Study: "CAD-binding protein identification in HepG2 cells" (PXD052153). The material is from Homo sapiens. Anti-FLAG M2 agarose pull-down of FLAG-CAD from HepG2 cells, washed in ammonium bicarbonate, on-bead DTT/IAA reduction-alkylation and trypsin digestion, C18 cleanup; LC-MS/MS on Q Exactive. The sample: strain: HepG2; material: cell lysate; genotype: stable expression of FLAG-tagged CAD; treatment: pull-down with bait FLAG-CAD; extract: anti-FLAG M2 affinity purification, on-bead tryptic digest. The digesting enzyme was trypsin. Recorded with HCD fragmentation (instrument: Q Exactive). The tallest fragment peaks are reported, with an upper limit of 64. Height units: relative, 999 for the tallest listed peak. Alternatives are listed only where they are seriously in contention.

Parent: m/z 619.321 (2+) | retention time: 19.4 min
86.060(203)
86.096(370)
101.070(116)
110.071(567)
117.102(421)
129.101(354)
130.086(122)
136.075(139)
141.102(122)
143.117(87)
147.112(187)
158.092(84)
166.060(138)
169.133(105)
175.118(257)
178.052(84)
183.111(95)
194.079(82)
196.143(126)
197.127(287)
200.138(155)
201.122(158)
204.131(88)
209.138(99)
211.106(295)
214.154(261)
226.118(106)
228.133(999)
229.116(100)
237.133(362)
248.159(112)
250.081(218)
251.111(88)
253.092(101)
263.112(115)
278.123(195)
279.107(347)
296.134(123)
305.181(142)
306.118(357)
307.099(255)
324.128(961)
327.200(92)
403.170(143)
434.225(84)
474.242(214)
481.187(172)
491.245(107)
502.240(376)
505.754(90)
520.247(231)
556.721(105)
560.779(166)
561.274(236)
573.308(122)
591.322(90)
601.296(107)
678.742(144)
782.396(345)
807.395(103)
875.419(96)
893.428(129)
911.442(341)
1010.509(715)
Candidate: VQVEYKGE[Carbamidomethyl]TK
Est. probability: 0.60
Lower-ranked matches: VQVEYK[Carbamidomethyl]GETK (confidence 0.15); something unlisted (confidence 0.25)
Localization is not certain.
Measured neutral mass: 1236.627 Da
Matched peaks, taking the likeliest candidate: 228.133 = b2, 1010.509 = y8, 129.101 = y1-H2O, 782.396 = y6, 911.442 = y7, 211.106 = b2-NH3, 561.274 = y9-NH3++, 147.112 = y1, 560.779 = y9-H2O++, 200.138 = a2, 136.075 = Y immonium, 893.428 = y7-H2O, 130.086 = y1-NH3, 101.070 = Q immonium, 248.159 = y2, 491.245 = y4, 601.296 = b5-H2O, 327.200 = b3, 505.754 = y8++, 434.225 = y3